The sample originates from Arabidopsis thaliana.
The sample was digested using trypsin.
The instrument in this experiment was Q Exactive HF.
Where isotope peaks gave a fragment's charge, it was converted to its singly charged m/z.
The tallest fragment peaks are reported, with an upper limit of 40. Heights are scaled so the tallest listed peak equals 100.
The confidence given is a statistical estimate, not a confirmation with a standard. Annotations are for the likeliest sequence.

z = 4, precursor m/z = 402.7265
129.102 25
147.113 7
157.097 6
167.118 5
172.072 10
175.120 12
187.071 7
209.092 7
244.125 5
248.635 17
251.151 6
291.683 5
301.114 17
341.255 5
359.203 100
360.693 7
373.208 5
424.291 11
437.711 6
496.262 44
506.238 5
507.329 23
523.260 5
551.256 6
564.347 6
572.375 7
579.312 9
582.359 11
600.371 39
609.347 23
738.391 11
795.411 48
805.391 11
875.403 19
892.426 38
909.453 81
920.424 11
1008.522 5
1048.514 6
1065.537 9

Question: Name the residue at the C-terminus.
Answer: R, that is, arginine.

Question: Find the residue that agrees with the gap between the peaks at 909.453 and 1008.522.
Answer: The spacing comes out at 99.069. That corresponds to valine (V), residue mass 99.068.

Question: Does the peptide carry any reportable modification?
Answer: Modifications to report: none.

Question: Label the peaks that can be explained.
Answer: y1 +R at 175.120, y3 +PS at 359.203, y4 +H at 496.262, y4(2+) at 248.635, y5 +L at 609.347, y6 +E at 738.391, y7 +G at 795.411, y8 +N at 909.453, y9 +V at 1008.522, y10 +G at 1065.537, b3 +KVL at 341.255, b6 +TTG at 600.371, y6-H2O(2+) at 360.693, y8-NH3 at 892.426, y10-NH3 at 1048.514, b4-H2O at 424.291, b6-H2O at 582.359, b6-H2O(2+) at 291.683, a6 at 572.375, int. GV-CO at 129.102, int. GV at 157.097, int. NG at 172.072, int. GE at 187.071, int. LH at 251.151, int. NGE at 301.114, int. LTTG at 373.208

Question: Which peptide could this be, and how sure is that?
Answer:
- KVLTTGVNGELHPSR (confidence 99%)

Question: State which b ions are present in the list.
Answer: b3 and b6.

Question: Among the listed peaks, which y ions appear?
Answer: y1, y3, y4, y5, y6, y7, y8, y9 and y10.

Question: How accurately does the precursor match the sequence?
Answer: Theoretical m/z = 402.7271, thus error = -1.4 ppm.

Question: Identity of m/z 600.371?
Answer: Peak at m/z 600.371, assigned b6: the first 6 residues (KVLTTG), charge 1+.